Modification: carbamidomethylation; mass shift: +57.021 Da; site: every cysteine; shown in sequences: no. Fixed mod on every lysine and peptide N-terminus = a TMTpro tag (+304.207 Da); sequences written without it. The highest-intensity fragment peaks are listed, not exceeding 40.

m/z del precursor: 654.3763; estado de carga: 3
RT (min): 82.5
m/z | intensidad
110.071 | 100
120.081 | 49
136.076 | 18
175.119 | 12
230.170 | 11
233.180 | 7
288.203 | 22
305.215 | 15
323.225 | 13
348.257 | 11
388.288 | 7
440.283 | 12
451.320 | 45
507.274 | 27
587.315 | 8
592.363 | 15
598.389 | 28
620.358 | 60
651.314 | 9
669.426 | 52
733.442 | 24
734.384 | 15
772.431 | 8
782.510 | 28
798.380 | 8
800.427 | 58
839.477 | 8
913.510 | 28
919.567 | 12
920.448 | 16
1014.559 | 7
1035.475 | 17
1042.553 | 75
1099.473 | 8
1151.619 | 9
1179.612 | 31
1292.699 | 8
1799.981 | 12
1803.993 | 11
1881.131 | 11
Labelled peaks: 110.071 [H immonium], 1042.553 [b7], 800.427 [b5], 669.426 [y3], 120.081 [F immonium], 451.320 [y1], 1179.612 [b8], 598.389 [y2], 913.510 [b6], 782.510 [y4], 136.076 [Y immonium], 305.215 [whole tag], 919.567 [y5], 1151.619 [a8], 1292.699 [b9], 772.431 [a5], 1014.559 [a7]
Possible peptides:
1. GAGYFLEHLAFK (high, 99%)
Monoisotopic mass: 1960.1068 Da
Mass error: +0.2 ppm
Cleavages seen: 7 of 11
Species: Rattus norvegicus
Measured neutral mass: 1960.107 Da

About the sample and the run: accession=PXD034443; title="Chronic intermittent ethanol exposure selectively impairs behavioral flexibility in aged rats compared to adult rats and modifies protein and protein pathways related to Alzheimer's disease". Species sampled: Rattus norvegicus. The sample: material: hippocampus; time: aged (70 weeks old at start); tmt mix: ethanol gavage and water gavage rats; fraction: 16. Protease used: trypsin. Recorded on Q Exactive HF.